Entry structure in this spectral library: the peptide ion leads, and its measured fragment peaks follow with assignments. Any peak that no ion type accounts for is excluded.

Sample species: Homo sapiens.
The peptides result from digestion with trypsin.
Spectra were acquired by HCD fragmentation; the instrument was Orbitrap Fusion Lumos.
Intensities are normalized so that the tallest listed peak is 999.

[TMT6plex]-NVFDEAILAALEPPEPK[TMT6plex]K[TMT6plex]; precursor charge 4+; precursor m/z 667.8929
> mz[120.0800]=37 (imm F)
> mz[157.1326]=24 (internal AI-CO)
> mz[185.1279]=28 (internal AI)
> mz[230.1695]=64 (tag ion)
> mz[243.1332]=38 (internal LE)
> mz[245.0765]=23 (internal DE)
> mz[256.1650]=26 (internal LAA)
> mz[376.2755]=60 (y1)
> mz[385.2502]=71 (y6 3+)
> mz[415.7973]=131 (y3 2+)
> mz[443.2814]=25 (b2)
> mz[480.3186]=42 (y4 2+)
> mz[528.8450]=190 (y5 2+)
> mz[577.3713]=999 (y6 2+)
> mz[590.3488]=35 (b3)
> mz[632.8876]=117 (y7-H2O 2+)
> mz[641.8915]=85 (y7 2+)
> mz[698.4347]=59 (y8 2+)
> mz[705.3776]=65 (b4)
> mz[733.9537]=75 (y9 2+)
> mz[769.4717]=62 (y10 2+)
> mz[830.5881]=60 (y3)
> mz[834.4205]=140 (b5)
> mz[905.4576]=448 (b6)
> mz[1018.5408]=244 (b7)
> mz[1056.6833]=38 (y5)
> mz[1131.6238]=36 (b8)
> mz[1153.7341]=61 (y6)
Confidence in the match: 99%

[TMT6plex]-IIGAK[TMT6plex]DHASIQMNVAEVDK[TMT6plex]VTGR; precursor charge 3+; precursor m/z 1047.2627
> mz[175.1178]=222 (y1)
> mz[230.1693]=999 (tag ion)
> mz[315.2590]=355 (a1)
> mz[343.2531]=773 (b1)
> mz[395.2607]=758 (y5 2+)
> mz[456.3379]=413 (b2)
> mz[528.8438]=936 (b6 2+)
> mz[597.3735]=466 (b7 2+)
> mz[632.8913]=638 (b8 2+)
> mz[667.4023]=417 (b9-H2O 2+)
> mz[676.4084]=732 (b9 2+)
> mz[732.9509]=287 (b10 2+)
> mz[789.5123]=757 (y5)
> mz[796.9822]=725 (b11 2+)
> mz[862.5038]=287 (b12 2+)
> mz[919.5185]=516 (b13 2+)
> mz[1003.6006]=335 (y7)
> mz[1041.2704]=223 (prec-H2O 3+)
> mz[1041.5957]=852 (prec-NH3 3+)
> mz[1042.5499]=225 (y17 2+)
> mz[1056.6785]=444 (b6)
> mz[1132.6459]=211 (y8)
> mz[1203.6891]=583 (y9)
> mz[1399.7747]=520 (y11-NH3)
Confidence in the match: 99%

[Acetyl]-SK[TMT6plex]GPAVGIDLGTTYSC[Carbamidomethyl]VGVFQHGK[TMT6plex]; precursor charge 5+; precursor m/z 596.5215
> mz[110.0710]=116 (imm H)
> mz[120.0805]=168 (imm F)
> mz[136.0754]=517 (imm Y)
> mz[143.1176]=206 (internal AV-CO)
> mz[171.1122]=81 (internal AV)
> mz[201.1229]=165 (internal ID-CO)
> mz[229.1178]=84 (internal ID)
> mz[230.1700]=292 (tag ion)
> mz[235.1519]=149 (b2-H2O 2+)
> mz[248.0700]=123 (internal SC[Carbamidomethyl])
> mz[272.6690]=88 (b3 2+)
> mz[285.6819]=224 (y3 2+)
> mz[286.1398]=336 (internal GID)
> mz[317.1276]=74 (internal C[Carbamidomethyl]VG)
> mz[321.1947]=232 (b4 2+)
> mz[341.1992]=95 (y4-NH3 2+)
> mz[347.7082]=97 (b5-H2O 2+)
> mz[356.7136]=289 (b5 2+)
> mz[376.2762]=181 (y1)
> mz[385.2089]=105 (internal VGID)
> mz[406.2468]=193 (b6 2+)
> mz[415.2877]=200 (y2-H2O)
> mz[423.2451]=201 (y5 2+)
> mz[433.2975]=668 (y2)
> mz[434.7589]=160 (b7 2+)
> mz[459.3130]=80 (a2)
> mz[469.2972]=119 (b2-H2O)
> mz[472.7793]=94 (y6 2+)
> mz[487.3083]=340 (b2)
> mz[501.2906]=598 (y7 2+)
> mz[526.3182]=106 (b3-H2O)
> mz[544.3299]=999 (b3)
> mz[550.8246]=369 (y8 2+)
> mz[570.3560]=658 (y3)
> mz[622.3259]=87 (y9-NH3 2+)
> mz[630.8397]=269 (y9 2+)
> mz[665.3555]=84 (y10-H2O 2+)
> mz[674.3558]=660 (y10 2+)
> mz[681.3905]=107 (y4-NH3)
> mz[684.4224]=150 (a5)
> mz[698.4150]=279 (y4)
> mz[712.4190]=951 (b5)
> mz[755.8875]=312 (y11 2+)
> mz[806.4136]=152 (y12 2+)
> mz[811.4846]=250 (b6)
> mz[845.4817]=435 (y5)
> mz[868.5054]=298 (b7)
> mz[876.4421]=156 (y14-H2O 2+)
> mz[885.4453]=80 (y14 2+)
> mz[885.9464]=133 (y14 2+ M+1)
> mz[944.5463]=77 (y6)
> mz[1001.5707]=293 (y7)
> mz[1096.6154]=184 (b9)
> mz[1100.6458]=76 (y8)
Confidence in the match: 99%